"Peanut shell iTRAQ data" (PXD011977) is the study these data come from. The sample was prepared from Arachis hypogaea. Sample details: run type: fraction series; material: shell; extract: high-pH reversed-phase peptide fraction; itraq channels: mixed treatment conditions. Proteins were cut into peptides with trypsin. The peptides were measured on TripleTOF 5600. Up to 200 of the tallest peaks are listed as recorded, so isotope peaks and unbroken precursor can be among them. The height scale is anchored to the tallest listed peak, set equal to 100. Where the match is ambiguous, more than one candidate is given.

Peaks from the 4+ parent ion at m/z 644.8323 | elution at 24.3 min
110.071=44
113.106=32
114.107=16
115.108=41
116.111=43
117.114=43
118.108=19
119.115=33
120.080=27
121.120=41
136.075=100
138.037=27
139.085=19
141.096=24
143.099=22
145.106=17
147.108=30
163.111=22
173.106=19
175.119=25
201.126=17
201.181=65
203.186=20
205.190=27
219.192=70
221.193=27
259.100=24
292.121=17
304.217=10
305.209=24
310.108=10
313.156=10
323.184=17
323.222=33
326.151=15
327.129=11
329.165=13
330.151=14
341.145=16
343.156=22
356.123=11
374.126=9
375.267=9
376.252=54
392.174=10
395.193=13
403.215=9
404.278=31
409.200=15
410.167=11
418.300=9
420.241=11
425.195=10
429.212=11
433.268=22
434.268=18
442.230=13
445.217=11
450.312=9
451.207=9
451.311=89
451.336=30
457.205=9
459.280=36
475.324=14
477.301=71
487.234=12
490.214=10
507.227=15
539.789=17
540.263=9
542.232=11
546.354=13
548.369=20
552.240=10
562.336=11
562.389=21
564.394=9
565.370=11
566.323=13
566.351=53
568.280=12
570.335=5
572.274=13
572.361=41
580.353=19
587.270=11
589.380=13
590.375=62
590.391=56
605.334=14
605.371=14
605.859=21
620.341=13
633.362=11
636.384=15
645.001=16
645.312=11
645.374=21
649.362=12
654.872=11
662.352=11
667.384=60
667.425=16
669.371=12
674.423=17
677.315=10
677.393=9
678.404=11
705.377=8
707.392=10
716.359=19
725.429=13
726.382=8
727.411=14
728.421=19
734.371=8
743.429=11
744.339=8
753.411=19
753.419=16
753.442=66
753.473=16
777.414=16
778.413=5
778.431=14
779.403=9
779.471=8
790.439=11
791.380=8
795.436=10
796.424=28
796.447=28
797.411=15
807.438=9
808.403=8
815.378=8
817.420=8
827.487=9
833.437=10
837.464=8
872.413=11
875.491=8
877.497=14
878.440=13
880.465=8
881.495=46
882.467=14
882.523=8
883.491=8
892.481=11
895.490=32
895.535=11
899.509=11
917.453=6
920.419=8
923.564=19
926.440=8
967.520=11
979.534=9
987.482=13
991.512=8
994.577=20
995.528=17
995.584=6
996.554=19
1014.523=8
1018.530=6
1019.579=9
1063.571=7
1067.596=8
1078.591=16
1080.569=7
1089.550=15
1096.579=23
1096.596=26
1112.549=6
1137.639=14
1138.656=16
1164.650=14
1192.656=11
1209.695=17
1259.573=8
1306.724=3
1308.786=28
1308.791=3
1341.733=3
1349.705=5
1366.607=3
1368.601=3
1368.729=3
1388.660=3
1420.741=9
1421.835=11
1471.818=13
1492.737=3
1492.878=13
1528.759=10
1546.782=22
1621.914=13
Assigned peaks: y1 +K[iTRAQ8plex] = 451.311, y2 +D = 566.351, y3 +T = 667.384, y4 +E = 796.424, y5 +V = 895.490, y6 +V = 994.577, y8 +GS = 1138.656, b1 +[iTRAQ8plex]-A = 376.252, b2 +T = 477.301, b3 +L = 590.375, b4 +Y = 753.442, b5 +Q = 881.495, b6 +N = 995.528, b7 +T = 1096.596, b8 +L = 1209.695, y3-H2O = 649.362, y4-H2O = 778.431, y4-NH3 = 779.403, y5-H2O = 877.497, y5-NH3 = 878.440, y7-H2O = 1063.571, y11-H2O = 1349.705, b2-H2O = 459.280, b3-H2O = 572.361, b7-H2O = 1078.591, b8-NH3 = 1192.656, b10-NH3 = 1306.724, b11-H2O = 1420.741, a3 = 562.389, internal LGGD = 343.156, immonium Y = 136.075, intact tag = 305.209, reporter = 113.106, reporter = 114.107, reporter = 115.108, reporter = 116.111, reporter = 117.114, reporter = 118.108, reporter = 119.115, reporter = 121.120, y6 M+1 = 995.584
Proposed sequence: [iTRAQ8plex]-ATLYQNTLGGDGSVVETDK[iTRAQ8plex]
P(correct): 0.99
Modifications: an iTRAQ 8-plex tag on the N-terminus and an iTRAQ 8-plex tag on K19 | Calculated mass: 2575.3591 Da | Mass error: -22.9 ppm | Share of listed intensity explained: 36% | Cleavages seen: 15 of 18 | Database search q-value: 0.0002 | Observed mass: 2575.300 Da